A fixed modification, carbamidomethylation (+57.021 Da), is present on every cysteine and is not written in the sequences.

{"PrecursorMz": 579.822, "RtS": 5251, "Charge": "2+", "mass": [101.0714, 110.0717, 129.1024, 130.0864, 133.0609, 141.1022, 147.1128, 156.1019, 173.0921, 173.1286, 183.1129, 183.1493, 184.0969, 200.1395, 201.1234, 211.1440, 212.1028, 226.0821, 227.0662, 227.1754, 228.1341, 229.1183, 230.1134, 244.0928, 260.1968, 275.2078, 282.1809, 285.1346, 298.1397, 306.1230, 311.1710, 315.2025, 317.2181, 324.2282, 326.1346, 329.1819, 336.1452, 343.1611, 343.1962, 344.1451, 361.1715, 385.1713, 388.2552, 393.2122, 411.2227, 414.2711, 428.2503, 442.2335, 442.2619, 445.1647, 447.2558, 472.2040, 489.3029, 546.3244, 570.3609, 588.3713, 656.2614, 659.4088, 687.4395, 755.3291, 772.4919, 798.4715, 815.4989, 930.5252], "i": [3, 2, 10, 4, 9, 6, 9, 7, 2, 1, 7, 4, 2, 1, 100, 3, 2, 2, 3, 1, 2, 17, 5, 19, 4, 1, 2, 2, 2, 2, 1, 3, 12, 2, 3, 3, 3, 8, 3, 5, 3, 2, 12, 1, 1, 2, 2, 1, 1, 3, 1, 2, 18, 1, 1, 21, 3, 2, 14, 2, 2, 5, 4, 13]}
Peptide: DIDQVVTAGLK
ID confidence: very strong
Modified residues: none; Explained intensity: 77%; Bonds covered: 9 of 10; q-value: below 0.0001; Protein match: Glutathione hydrolase 1 proenzyme (Ggt1, Q60928); Species: Mus musculus; Order not fixed by the main ion series: D1-I2
Peak annotations: imm Q (101.0714); y1-H2O (129.1024); y1-NH3 (130.0864); y1 (147.1128); int TA (173.0921); int QV-CO (200.1395); a2 (201.1234); int TAG-H2O (212.1028); int QV (228.1341); b2 (229.1183); int TAG (230.1134); int DQ (244.0928); y2 (260.1968); y3 (317.2181); b3-H2O (326.1346); int VTAG (329.1819); int DQV (343.1611); int TAGL (343.1962); b3 (344.1451); y4 (388.2552); int QVVT (428.2503); b4 (472.2040); y5 (489.3029); y6-H2O (570.3609); y6 (588.3713); y7 (687.4395); y8-NH3 (798.4715); y8 (815.4989); y9 (930.5252)

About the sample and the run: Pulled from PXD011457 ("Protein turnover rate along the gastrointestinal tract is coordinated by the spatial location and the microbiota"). The sample material stems from Mus musculus. Epithelial cells were lysed in boiling SDS buffer, digested with LysC by FASP and fractionated by SAX into pH fractions. Mucus samples were prepared by FASP with guanidinium chloride. Analysis was by nanoLC-MS/MS on a Q Exactive. Sample conditions: fraction: SAX fraction pH 11. Ions fragmented via HCD.